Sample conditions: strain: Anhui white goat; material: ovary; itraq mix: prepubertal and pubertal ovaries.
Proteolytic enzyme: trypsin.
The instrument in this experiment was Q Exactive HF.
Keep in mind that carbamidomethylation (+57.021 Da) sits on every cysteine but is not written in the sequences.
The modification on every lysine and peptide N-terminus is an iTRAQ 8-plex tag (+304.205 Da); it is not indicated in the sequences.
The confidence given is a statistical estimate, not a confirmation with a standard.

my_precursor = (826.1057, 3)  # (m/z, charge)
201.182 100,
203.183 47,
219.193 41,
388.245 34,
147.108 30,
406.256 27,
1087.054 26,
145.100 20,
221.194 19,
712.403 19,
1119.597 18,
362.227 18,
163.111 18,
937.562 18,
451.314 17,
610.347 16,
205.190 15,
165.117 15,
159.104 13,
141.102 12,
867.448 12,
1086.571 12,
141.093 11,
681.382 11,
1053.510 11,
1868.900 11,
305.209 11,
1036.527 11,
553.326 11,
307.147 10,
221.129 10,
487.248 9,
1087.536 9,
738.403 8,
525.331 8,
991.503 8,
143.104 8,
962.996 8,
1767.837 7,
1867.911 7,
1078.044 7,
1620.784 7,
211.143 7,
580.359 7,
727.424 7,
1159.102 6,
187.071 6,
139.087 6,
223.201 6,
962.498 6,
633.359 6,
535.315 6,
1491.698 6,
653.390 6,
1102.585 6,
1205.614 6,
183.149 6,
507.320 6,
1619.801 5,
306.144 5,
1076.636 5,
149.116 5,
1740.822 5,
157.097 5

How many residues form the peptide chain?
17 amino acid residues.

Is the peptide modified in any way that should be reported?
None.

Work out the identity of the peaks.
406.256 [b(1)] | 712.403 [y(9)++] | 937.562 [y(5)] | 451.314 [y(1)] | 610.347 [b(3)] | 867.448 [b(6)] | 681.382 [b(4)] | 1053.510 [b(8)] | 305.209 [intact tag] | 553.326 [b(2)] | 738.403 [b(5)] | 525.331 [a(2)] | 962.996 [y(15)++ M+1] | 580.359 [y(2)] | 727.424 [y(3)] | 962.498 [y(15)++] | 535.315 [b(2)-H2O] | 653.390 [a(4)] | 1076.636 [y(6)-NH3]

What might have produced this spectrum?
TFGAGEADCGLRPLFEK - 99%

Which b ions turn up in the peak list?
b1, b2, b3, b4, b5, b6 and b8.

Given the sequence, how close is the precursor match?
The error is -3.6 ppm relative to the theoretical m/z of 826.1087.

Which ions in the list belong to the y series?
y1, y2, y3, y5, y9 and y15.

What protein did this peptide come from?
Prothrombin (F2, P00735, Bos taurus), residues 331 to 347 (shared; other genes: 1).